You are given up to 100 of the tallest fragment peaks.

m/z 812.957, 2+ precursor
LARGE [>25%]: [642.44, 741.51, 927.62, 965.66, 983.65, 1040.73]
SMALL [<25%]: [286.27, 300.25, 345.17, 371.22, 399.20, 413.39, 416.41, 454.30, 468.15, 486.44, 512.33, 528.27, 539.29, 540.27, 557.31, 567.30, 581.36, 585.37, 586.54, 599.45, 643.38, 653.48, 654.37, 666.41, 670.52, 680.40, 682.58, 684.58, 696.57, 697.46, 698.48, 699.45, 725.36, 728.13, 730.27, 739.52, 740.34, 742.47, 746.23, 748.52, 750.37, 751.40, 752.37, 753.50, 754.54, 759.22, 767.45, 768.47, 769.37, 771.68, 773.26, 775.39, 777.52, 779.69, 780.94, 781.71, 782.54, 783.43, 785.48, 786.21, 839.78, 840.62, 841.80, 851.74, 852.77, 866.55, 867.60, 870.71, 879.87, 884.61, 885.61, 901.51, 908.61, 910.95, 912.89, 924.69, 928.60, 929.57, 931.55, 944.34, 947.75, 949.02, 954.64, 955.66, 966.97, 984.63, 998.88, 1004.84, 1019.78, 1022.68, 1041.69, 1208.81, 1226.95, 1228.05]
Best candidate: VADLWLSVVPEAGLR
Match confidence: confident, 99%
Molecular formula: C75H121N19O21 | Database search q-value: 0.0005 | Organism: Gallus gallus | Neutral mass: 1623.899 Da
Explained peaks: {"y4": 416.41, "y5-NH3": 528.27, "a5": 557.31, "b5-H2O": 567.30, "b5": 585.37, "b5 isotope": 586.54, "y6": 642.44, "y6 isotope": 643.38, "b6-H2O": 680.40, "b6": 698.48, "b6 isotope": 699.45, "y7": 741.51, "y7 isotope": 742.47, "b7-H2O": 767.45, "b7-H2O isotope": 768.47, "b7": 785.48, "y8": 840.62, "y8 isotope": 841.80, "b8-H2O": 866.55, "b8-H2O isotope": 867.60, "b8": 884.61, "b8 isotope": 885.61, "y9": 927.62, "y9 isotope": 928.60, "a9": 955.66, "b9-H2O": 965.66, "b9": 983.65, "b9 isotope": 984.63, "y10-H2O": 1022.68, "y10": 1040.73, "y10 isotope": 1041.69, "y11": 1226.95, "y11 isotope": 1228.05}

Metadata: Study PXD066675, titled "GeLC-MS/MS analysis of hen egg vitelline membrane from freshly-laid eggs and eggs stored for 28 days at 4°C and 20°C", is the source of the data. The sample analysed here came from Gallus gallus. Recorded for this sample: strain: Lohmann Tradition laying hens; material: egg vitelline membrane; time: 28 days storage; treatment: storage at 4 °C. Proteolytic enzyme: trypsin. The instrument used was LTQ Orbitrap Velos. MS2 resolution: low (0.5 m/z tolerance).